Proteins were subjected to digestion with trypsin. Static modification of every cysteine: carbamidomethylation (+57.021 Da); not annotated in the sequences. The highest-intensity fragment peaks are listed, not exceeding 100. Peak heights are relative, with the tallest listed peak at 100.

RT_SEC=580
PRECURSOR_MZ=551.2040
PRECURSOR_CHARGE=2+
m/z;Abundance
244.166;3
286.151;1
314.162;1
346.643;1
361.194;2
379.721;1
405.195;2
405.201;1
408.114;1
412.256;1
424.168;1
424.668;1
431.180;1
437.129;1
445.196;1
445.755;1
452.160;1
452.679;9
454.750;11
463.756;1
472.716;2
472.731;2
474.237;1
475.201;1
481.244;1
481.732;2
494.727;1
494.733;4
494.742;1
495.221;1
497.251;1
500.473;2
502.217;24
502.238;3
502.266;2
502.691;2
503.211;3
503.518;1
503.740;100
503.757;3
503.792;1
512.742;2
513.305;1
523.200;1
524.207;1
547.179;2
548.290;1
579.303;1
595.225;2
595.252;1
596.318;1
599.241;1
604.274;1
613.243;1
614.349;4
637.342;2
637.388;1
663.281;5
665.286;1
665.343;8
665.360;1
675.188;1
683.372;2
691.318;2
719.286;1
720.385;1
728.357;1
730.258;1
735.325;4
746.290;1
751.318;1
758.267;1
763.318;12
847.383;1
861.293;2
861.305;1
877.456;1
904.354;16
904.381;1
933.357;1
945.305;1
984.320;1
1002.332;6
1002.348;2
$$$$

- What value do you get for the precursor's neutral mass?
  The neutral mass is 1100.393 Da, from (m/z − 1.00728) × 2.

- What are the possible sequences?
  {"VGS(+79.97)DEEEEK": 0.99}

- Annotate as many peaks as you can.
  405.195: y3+
424.168: y7-H3PO4++
424.668: y7-H3PO4++ isotope
452.679: y8-H3PO4++
502.217: parent-H3PO4++
599.241: b6-H3PO4+
663.281: y5+
904.354: y8-H3PO4+
945.305: y7+
984.320: y8-H2O+
1002.332: y8+

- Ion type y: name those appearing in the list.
  y3, y5, y7 and y8.

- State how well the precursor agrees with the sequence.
  With a calculated m/z of 551.2028, the error comes to +2.1 ppm.